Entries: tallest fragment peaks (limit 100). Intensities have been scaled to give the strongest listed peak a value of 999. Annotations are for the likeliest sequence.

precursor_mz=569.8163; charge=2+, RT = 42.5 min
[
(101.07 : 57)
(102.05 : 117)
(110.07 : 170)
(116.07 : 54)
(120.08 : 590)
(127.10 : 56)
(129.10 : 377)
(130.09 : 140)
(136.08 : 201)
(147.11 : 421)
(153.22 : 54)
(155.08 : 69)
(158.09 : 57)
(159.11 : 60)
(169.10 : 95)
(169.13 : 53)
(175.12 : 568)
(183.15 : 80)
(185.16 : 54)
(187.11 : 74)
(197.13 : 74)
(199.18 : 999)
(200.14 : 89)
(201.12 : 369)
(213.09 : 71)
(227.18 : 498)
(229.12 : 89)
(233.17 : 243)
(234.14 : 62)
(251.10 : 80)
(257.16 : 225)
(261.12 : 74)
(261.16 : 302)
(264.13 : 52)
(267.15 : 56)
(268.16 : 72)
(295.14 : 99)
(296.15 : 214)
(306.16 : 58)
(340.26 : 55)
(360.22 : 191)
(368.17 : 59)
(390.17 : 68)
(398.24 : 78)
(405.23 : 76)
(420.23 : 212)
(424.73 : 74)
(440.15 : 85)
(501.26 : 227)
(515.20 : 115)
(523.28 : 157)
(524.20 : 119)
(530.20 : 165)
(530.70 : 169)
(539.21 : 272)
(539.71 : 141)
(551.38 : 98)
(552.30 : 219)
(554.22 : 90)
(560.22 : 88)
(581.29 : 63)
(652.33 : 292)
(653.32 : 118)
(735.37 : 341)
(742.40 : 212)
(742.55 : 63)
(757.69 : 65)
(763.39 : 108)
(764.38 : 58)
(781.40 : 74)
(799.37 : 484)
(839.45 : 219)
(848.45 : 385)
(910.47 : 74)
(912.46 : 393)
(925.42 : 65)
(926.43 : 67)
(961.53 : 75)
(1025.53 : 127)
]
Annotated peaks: 147.11 [y(1)], 261.16 [y(3)], 360.22 [y(4)], 523.28 [y(5)], 652.33 [y(6)], 799.37 [y(7)], 912.46 [y(8)], 1025.53 [y(9)], 227.18 [b(2)], 340.26 [b(3)], 129.10 [y(1)-H2O], 130.09 [y(1)-NH3], 187.11 [y(2)-NH3], 735.37 [y(7)-CH4SO], 848.45 [y(8)-CH4SO], 961.53 [y(9)-CH4SO], 199.18 [a(2)], 390.17 [internal IM(+15.99)E], 440.15 [internal M(+15.99)EY], 102.05 [imm. E], 136.08 [imm. Y]
Plausible peptides:
  ILIM(+15.99)EYVGGK, probability 0.99
Modifications: oxidation on M4; Formula: C52H87N11O15S; Calculated mass: 1137.6104 Da; Precursor error: +6.7 ppm; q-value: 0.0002; Source protein: ABC1 family protein MCP2 (MCP2, Q06567); Residues: 295-304; Order not fixed by the main ion series: none

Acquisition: The material is from Saccharomyces cerevisiae. Enzyme used for proteolysis: trypsin. The fragments were produced by HCD.